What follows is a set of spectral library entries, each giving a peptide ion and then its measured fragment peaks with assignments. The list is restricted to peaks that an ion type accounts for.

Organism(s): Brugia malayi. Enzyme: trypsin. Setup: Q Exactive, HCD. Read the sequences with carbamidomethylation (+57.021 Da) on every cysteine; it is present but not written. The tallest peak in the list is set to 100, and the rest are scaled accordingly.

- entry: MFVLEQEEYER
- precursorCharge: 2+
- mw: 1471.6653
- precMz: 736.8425
mass,height,label
101.071,9,imm Q
102.055,8,imm E
104.053,19,imm M
120.081,37,imm F
136.075,18,imm Y
175.119,21,y1
185.165,13,VL-CO internal
213.159,6,VL internal
240.097,11,EQ-H2O internal
251.121,100,a2
258.108,6,EQ internal
279.116,62,b2
378.184,23,b3
467.224,8,y3
596.266,9,y4
725.308,11,y5
853.367,17,y6
982.409,27,y7
1095.494,33,y8
1194.563,18,y9
$$$$
Confidence: 99%

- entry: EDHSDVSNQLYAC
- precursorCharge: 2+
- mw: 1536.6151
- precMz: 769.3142
mass,height,label
101.071,6,imm Q
110.071,35,imm H
133.043,22,imm C(cam)
136.075,53,imm Y
179.048,100,y1
225.097,6,HS internal
250.085,53,y2
253.092,4,DH internal
340.124,5,DHS internal
364.123,13,b3-H2O
382.135,7,b3
413.148,15,y3
451.155,6,b4-H2O
455.152,4,DHSD internal
506.701,9,b9++
566.182,19,b5-H2O
584.193,15,b5
665.247,6,b6-H2O
683.262,16,b6
752.279,5,b7-H2O
866.322,4,b8-H2O
884.334,6,b8
1012.394,15,b9
1125.479,15,b10
1288.539,14,b11
$$$$
Confidence: 99%